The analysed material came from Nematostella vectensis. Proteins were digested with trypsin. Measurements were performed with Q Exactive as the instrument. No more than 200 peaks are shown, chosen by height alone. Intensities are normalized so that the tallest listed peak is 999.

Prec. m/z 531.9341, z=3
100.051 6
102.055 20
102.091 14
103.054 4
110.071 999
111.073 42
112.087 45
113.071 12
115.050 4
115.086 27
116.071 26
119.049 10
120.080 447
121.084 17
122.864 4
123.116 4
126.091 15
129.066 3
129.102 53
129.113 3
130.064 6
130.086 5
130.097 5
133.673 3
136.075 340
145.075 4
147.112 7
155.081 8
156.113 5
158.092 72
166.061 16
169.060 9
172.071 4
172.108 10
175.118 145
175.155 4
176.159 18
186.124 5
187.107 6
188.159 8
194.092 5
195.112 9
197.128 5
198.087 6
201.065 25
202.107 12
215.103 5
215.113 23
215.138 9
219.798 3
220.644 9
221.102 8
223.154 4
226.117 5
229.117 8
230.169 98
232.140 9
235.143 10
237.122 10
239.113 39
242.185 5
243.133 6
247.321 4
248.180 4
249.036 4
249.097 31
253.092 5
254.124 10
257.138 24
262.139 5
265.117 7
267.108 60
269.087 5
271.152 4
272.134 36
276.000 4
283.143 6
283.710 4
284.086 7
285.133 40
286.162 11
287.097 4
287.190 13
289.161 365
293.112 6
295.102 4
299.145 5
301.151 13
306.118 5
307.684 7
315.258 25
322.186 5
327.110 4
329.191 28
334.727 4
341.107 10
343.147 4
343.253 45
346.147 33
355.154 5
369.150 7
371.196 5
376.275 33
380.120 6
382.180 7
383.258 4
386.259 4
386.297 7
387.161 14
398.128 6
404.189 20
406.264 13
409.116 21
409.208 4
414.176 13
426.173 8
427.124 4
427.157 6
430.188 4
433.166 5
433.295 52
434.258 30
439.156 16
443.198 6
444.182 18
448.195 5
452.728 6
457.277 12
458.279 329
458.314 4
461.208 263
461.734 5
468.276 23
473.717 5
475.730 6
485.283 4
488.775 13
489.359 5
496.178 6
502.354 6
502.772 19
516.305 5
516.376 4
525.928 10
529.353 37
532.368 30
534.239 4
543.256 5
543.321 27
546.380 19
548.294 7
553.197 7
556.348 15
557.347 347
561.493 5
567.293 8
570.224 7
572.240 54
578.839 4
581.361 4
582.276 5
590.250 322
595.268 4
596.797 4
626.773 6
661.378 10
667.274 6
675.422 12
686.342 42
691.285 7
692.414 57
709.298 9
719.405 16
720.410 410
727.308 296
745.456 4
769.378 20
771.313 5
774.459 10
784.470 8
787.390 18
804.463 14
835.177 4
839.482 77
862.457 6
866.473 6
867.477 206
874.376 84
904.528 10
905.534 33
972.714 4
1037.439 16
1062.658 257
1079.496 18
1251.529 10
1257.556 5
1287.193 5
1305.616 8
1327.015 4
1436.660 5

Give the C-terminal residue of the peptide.
Arginine, written R.

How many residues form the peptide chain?
Its length is 12 residues.

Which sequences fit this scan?
[+229.1629]-IDVYFHEGN[+0.9840]GGR 99%

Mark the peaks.
  110.07 immonium H
  120.08 immonium F
  720.41 b4
  289.16 y3
  557.35 b3
  136.08 immonium Y
  458.28 b2
  590.25 y6
  727.31 y7
  461.21 y5
  867.48 b5
  175.12 y1
  230.17 whole tag
  874.38 y8
  839.48 a5
  158.09 y1-NH3
  267.11 int(HE)
  692.41 a4
  572.24 y6-H2O
  343.25 b1
  112.09 immonium R-NH3
  111.07 immonium H isotope
  285.13 int(FH)
  239.11 int(HE-CO)
  529.35 a3
  272.13 y3-NH3
  249.10 int(HE-H2O)
  315.26 a1
  257.14 int(FH-CO)
  215.11 y2-NH3
  102.06 immonium E
  404.19 y4
  502.77 b6++
  444.18 y5-NH3
  121.08 immonium F isotope
  439.16 int(HEGN[+0.9840])
  1037.44 y9
  387.16 y4-NH3
  414.18 int(FHE)
  1251.53 y11
  525.93 precursor-H2O+++
  232.14 y2
  709.30 y7-H2O
  567.29 b7++
  1305.62 b9
  187.11 int(DV-CO)
  448.20 int(YFH)
  215.10 int(DV)
  355.15 y7-H2O++
  115.05 int(GG)
  287.10 int(GN[+0.9840]GG)
  271.15 y3-H2O
  129.11 immonium R

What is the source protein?
Tubulin beta chain (NEMVEDRAFT_v1g196813, A7RGG3), residues 49 to 60.